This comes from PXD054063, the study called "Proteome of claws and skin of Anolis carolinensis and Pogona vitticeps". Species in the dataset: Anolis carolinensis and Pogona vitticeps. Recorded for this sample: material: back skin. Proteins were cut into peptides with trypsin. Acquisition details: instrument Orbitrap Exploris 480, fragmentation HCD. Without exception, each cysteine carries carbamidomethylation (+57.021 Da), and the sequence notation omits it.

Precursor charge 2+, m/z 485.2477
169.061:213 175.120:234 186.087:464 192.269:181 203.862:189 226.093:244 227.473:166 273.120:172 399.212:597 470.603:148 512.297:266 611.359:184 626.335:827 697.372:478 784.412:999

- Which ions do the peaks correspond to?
  - y1, 175.12
- y3, 399.21
- y4, 512.30
- y5, 626.34
- y6, 697.37
- y7, 784.41
- b2, 186.09
- b3, 273.12
- b2-NH3, 169.06

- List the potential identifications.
  ANSANISHR
Chance of being right: 0.99
Also possible: none in contention

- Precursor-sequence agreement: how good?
  The mass error is +2.1 ppm, as the calculated m/z is 485.2467.

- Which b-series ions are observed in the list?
  b2 and b3.

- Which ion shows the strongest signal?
  The identity of the m/z 784.412 peak is y7: the last 7 residues (SANISHR), charge 1+.